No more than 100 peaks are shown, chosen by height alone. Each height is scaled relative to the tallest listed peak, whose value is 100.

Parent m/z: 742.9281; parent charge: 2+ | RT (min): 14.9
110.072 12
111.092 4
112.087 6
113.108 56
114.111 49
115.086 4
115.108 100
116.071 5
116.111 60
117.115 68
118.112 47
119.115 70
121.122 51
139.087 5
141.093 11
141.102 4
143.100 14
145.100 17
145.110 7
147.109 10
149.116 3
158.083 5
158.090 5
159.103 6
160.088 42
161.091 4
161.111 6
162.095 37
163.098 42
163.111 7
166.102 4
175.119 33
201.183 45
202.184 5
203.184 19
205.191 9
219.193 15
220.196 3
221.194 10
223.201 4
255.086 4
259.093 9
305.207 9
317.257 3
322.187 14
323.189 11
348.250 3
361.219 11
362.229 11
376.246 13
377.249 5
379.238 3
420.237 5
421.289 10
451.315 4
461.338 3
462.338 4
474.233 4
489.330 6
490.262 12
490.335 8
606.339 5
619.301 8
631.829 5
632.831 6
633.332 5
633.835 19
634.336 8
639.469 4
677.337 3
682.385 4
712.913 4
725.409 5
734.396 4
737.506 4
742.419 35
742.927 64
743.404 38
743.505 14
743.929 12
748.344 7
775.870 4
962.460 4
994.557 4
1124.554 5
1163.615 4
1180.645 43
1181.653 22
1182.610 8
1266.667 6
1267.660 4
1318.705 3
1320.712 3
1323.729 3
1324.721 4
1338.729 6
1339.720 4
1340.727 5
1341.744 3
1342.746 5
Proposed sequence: [iTRAQ8plex]-K[iTRAQ8plex]EEESVR
Assignment confidence: strong, 90%
Mods: an iTRAQ 8-plex tag on the N-terminus and an iTRAQ 8-plex tag on K1 | Elemental formula: C49[13C]14H109N17[15N]2O21 | Monoisotopic mass: 1483.8456 Da | Error: -2.6 ppm | Matched intensity: 45% | Order not fixed by the main ion series: none
Fragment matches: 175.119 y1, 361.219 y3, 490.262 y4, 619.301 y5, 748.344 y6, 737.506 b1, 606.339 b5 2+, 158.090 y1-NH3, 742.927 precursor 2+, 112.087 imm. R-NH3, 113.108 tag reporter, 114.111 tag reporter, 115.108 tag reporter, 116.111 tag reporter, 117.115 tag reporter, 118.112 tag reporter, 119.115 tag reporter, 121.122 tag reporter

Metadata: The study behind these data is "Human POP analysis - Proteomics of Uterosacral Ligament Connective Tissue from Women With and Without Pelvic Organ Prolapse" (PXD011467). Sample species: Homo sapiens. Conditions of this sample: material: uterosacral ligament connective tissue. enzyme=trypsin. The measurements were made on Q Exactive.